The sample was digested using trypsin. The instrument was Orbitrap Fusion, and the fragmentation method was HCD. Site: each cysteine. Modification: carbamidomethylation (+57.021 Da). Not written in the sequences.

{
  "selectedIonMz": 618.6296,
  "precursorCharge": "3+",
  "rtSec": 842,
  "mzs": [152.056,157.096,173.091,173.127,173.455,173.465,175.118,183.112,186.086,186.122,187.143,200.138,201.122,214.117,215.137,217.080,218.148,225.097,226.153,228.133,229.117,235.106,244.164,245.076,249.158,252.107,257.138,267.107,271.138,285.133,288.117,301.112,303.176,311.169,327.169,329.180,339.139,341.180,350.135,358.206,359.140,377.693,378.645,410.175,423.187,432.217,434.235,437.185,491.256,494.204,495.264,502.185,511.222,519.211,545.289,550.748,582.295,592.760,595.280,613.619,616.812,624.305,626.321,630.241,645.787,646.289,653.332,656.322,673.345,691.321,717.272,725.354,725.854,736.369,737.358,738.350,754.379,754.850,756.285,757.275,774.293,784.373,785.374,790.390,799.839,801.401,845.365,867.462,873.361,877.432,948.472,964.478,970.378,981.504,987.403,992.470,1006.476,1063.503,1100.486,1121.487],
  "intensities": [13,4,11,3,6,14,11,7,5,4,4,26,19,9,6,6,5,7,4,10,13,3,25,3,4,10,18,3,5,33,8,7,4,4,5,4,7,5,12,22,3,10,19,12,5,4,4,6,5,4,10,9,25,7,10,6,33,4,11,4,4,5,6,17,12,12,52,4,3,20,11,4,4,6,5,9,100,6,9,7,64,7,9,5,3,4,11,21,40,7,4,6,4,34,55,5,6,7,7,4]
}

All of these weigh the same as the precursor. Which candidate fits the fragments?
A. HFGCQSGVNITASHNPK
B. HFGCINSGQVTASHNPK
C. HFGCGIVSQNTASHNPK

Answer A: HFGCQSGVNITASHNPK. Counting the matched b and y ions gives 25 for A, 17 for B and 13 for C.

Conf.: firm, 99%
Annotation:
754.379	y7
774.293	b7
987.403	b9
653.332	y6
873.361	b8
981.504	y9
285.133	b2
582.295	y5
200.138	internal-NI-CO
244.164	y2
358.206	y3
867.462	y8
378.645	b7-H2O^2
257.138	a2
630.241	b5
410.175	internal-ASHN
350.135	b6-H2O^2
717.272	b6
845.365	a8
173.091	internal-TA
228.133	internal-NI
495.264	y4
377.693	y7^2
252.107	internal-HN
214.117	internal-VN
756.285	b7-H2O
785.374	y15^2
502.185	b4
225.097	internal-SH
339.139	internal-SHN
1100.486	b10
550.748	b10^2
736.369	y7-H2O
215.137	internal-IT
964.478	y9-NH3
437.185	b8^2
491.256	y9^2
341.180	y3-NH3
271.138	internal-GVN
327.169	y6^2
737.358	y7-NH3
311.169	internal-NIT-H2O
494.204	b9^2
434.235	y8^2
187.143	internal-IT-CO
329.180	internal-NIT
970.378	b9-NH3
186.122	internal-VN-CO
226.153	y2-H2O
157.096	internal-GV
592.760	b11-NH3^2
359.140	b6^2